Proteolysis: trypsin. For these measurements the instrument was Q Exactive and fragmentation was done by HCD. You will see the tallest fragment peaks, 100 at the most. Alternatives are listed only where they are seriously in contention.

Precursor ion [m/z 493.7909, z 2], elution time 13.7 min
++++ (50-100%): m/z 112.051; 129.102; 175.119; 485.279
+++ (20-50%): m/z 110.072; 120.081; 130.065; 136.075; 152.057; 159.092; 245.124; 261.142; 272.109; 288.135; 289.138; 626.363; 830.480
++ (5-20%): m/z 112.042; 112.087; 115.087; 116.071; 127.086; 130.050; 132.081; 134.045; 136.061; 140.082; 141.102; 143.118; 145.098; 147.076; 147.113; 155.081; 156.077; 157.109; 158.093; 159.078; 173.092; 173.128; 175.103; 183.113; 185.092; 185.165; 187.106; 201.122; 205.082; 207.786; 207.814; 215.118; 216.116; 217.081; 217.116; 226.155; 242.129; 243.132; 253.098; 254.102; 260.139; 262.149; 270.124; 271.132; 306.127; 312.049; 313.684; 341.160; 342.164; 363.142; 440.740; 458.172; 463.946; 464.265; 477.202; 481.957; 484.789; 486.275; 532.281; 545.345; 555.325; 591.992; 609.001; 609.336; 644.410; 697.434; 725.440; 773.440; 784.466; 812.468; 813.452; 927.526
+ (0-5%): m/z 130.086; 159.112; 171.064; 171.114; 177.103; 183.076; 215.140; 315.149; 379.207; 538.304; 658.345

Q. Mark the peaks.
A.
175.119: y1
262.149: y2
545.345: y5
644.410: y6
773.440: y7
830.480: y8
555.325: b5
626.363: b6
313.684: b6^2
725.440: b7
812.468: b8
157.109: y1-H2O
158.093: y1-NH3
245.124: y2-NH3
813.452: y8-NH3
538.304: b5-NH3
609.336: b6-NH3
697.434: a7
784.466: a8
484.789: prec-H2O^2
485.279: prec-NH3^2
112.087: immonium R-NH3

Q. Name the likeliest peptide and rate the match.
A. RGEVLAVSR 0.99

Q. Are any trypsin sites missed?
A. Missed cleavage count: 1; located after R1.

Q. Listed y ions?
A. y1, y2, y5, y6, y7 and y8.